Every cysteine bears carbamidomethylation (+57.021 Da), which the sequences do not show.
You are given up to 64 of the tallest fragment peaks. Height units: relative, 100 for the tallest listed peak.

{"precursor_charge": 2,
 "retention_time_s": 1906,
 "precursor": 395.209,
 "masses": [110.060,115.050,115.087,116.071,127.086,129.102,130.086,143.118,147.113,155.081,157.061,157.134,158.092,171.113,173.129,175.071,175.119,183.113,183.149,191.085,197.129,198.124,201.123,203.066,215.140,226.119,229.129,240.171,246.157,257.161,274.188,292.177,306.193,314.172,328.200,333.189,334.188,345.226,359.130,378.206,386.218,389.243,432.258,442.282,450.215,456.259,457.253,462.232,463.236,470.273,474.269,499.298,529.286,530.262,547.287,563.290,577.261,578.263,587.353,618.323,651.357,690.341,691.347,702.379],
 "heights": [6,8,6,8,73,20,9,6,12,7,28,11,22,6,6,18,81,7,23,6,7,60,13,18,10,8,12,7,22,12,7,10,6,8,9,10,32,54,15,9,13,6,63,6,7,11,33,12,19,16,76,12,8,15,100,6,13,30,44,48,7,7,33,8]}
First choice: SDIEAVR
Estimated probability: 0.99
Mods: none; Elemental formula: C32H56N10O13; Intensity explained: 29%; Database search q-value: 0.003; Source protein: Deoxyribose-phosphate aldolase (deoC, P9WP03); Protein positions: 111-117; Taxon: Mycobacterium tuberculosis; Stretches of unproven order: none
Fragment assignments:
- 175.12: y1
- 274.19: y2
- 345.23: y3
- 474.27: y4
- 587.35: y5
- 702.38: y6
- 203.07: b2
- 158.09: y1-NH3
- 257.16: y2-NH3
- 328.20: y3-NH3
- 456.26: y4-H2O
- 175.07: a2
- 314.17: internal IEA

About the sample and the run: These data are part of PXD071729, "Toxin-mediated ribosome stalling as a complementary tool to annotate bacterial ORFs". Sample organism: Mycobacterium tuberculosis H37Rv. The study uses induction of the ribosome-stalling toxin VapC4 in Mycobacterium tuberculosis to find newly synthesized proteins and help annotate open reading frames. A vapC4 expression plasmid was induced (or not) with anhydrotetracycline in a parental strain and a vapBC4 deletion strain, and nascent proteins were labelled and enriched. The sample was digested using trypsin. The peptides were measured on Orbitrap Eclipse.